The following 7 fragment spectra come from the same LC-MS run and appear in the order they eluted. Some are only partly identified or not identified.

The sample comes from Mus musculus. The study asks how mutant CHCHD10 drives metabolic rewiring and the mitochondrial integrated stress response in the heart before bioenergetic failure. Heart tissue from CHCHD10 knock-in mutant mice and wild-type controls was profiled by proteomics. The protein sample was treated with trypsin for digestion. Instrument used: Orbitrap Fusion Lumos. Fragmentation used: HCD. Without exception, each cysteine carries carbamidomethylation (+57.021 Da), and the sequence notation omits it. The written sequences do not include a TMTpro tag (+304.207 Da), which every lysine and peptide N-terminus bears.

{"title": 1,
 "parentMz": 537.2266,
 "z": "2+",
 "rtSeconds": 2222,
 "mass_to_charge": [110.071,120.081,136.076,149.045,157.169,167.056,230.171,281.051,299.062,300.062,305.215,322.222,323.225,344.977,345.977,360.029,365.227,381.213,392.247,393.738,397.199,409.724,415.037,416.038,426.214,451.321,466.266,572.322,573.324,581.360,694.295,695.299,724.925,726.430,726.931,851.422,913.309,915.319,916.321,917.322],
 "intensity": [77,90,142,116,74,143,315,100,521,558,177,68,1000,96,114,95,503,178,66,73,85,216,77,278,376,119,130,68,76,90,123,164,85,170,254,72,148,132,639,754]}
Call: unassigned

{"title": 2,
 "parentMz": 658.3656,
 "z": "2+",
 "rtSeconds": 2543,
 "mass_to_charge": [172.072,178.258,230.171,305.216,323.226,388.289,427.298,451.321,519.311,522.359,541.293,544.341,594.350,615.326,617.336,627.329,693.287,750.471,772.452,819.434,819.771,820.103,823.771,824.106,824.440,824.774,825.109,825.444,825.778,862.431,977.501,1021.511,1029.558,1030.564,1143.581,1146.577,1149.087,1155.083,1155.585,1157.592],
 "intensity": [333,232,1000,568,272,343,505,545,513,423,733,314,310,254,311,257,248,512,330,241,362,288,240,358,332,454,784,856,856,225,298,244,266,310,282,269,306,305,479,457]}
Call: none found

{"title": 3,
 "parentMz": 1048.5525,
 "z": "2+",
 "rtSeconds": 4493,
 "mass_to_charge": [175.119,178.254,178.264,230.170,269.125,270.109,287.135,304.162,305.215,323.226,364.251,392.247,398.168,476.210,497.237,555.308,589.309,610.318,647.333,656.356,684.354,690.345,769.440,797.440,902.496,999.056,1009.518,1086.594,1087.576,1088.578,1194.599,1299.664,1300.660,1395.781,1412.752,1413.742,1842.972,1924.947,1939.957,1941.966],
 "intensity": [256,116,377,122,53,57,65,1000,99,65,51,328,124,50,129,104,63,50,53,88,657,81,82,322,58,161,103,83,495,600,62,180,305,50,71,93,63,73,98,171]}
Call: unidentified

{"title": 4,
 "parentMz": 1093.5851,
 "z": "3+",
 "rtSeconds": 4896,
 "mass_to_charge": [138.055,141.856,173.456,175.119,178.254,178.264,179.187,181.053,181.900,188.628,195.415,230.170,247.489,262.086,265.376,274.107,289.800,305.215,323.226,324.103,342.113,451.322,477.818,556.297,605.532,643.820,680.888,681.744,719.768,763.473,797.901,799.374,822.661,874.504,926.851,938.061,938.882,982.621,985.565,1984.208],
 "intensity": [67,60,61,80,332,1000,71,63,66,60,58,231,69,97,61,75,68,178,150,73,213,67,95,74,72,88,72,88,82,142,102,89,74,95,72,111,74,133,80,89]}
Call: none found

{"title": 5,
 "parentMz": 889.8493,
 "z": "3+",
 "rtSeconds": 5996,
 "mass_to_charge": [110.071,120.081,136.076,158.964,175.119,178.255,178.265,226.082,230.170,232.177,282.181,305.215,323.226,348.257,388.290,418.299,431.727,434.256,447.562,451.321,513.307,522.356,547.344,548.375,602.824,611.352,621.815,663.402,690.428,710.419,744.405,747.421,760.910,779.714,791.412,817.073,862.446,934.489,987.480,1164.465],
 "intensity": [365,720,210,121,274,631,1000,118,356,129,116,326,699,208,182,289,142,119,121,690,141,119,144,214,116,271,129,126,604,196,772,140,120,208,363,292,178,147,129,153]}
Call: unassigned

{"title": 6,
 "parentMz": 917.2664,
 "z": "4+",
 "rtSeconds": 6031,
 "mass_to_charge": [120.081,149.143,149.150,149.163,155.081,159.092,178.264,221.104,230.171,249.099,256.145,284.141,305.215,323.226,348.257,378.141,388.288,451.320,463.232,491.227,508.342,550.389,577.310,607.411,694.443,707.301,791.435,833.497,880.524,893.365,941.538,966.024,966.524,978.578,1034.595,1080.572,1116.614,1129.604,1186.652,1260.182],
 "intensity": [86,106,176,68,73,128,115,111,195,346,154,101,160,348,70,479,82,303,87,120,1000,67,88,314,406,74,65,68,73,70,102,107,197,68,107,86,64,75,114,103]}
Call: none found

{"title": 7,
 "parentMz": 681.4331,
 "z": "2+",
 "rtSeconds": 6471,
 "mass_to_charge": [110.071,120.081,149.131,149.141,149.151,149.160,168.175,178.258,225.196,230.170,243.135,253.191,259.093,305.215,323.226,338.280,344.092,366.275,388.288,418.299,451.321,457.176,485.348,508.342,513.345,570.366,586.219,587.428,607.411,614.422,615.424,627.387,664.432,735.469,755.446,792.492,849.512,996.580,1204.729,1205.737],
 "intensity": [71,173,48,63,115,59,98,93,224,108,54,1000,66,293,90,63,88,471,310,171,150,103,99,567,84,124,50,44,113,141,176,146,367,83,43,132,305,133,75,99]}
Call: APPQGRK 40%
Peak annotations: y3 (664.432) | intact tag (305.215) | y1 (451.321) | y4 (792.492) | b3 (570.366) | y2 (607.411) | b5 (755.446)